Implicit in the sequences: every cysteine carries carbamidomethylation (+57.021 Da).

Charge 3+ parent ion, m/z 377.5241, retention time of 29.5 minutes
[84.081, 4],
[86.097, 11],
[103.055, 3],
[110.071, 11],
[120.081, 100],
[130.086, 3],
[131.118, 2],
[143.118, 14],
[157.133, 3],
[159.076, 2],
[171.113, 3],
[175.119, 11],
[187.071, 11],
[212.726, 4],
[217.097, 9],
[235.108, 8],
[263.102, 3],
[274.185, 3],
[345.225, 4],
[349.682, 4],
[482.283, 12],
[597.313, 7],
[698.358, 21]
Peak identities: 110.07 [immonium H] | 120.08 [immonium F] | 143.12 [int AV-CO] | 159.08 [int DA-CO] | 171.11 [int AV] | 175.12 [y1] | 187.07 [int DA] | 235.11 [a2] | 263.10 [b2] | 274.19 [y2] | 345.23 [y3] | 349.68 [y6++] | 482.28 [y4] | 597.31 [y5] | 698.36 [y6]
Proposed peptides:
1. FDAVTDHAVR, 0.99
PTMs: none
Chemical formula: C49H75N15O16
Mass error: -1.0 ppm
Share of listed intensity explained: 85%
Bonds covered: 7 of 9
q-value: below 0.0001
Protein: Histidinol dehydrogenase (hisD, A0AAJ5VDN9)
Residues: 56-65
Precursor neutral mass: 1129.550 Da

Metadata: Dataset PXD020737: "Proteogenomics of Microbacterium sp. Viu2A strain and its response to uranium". The specimen is from Microbacterium sp. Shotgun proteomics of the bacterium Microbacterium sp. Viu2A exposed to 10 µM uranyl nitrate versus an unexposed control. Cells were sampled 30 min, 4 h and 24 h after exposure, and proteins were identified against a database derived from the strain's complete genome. Experimental condition: strain: Viu2A. Enzymatic digestion was performed using trypsin. Data were collected on Q Exactive HF.